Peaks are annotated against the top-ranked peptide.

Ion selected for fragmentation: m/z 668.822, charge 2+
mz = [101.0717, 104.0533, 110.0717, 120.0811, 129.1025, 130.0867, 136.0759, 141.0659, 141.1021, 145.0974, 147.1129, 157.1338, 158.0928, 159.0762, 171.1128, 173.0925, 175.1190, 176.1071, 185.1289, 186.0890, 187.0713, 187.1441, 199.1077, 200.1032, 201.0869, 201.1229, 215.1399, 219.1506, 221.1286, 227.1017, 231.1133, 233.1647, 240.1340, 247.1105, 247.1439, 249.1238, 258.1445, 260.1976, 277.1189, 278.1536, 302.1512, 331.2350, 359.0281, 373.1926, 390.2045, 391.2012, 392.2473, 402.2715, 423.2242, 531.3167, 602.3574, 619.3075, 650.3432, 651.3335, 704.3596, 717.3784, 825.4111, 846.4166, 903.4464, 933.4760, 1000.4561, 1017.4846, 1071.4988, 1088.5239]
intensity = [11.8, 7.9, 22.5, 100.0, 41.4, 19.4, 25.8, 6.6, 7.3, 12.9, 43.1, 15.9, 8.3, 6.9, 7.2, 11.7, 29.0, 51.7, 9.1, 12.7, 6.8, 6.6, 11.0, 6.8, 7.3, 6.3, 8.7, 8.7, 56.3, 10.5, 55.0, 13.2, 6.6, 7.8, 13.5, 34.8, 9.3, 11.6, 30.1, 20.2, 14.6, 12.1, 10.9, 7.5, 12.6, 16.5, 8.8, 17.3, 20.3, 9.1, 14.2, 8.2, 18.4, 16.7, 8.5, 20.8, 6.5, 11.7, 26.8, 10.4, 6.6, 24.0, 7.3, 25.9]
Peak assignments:
ion	m/z
y1+ +K	147.1129
y2+ +L	260.1976
y3+ +A	331.2350
y4+ +A	402.2715
y5+ +E	531.3167
y6+ +A	602.3574
y7+ +D	717.3784
y8+ +E	846.4166
y9+ +G	903.4464
y10+ +N	1017.4846
y11+ +A	1088.5239
b2+ +FT	249.1238
y1-H2O+	129.1025
y1-NH3+	130.0867
y10-NH3+	1000.4561
y11-NH3+	1071.4988
b2-H2O+	231.1133
b3-H2O+	302.1512
a2+	221.1286
int(TA-CO)	145.0974
int(AL-CO)	157.1338
int(AN-CO)	158.0928
int(GE-CO)	159.0762
int(TA)	173.0925
int(AL)	185.1289
int(AN)	186.0890
int(GE)	187.0713
int(AE)	201.0869
immonium F	120.0811
Best match: FTANGEDAEAALK
ID confidence: confident
Alternative assignments: -
Chemical formula: C57H89N15O22 | Calculated monoisotopic mass: 1335.6307 Da | Share of listed intensity explained: 58% | Bond coverage: 11 of 12 | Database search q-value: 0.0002

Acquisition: Digestion protease: trypsin. Run on Q Exactive.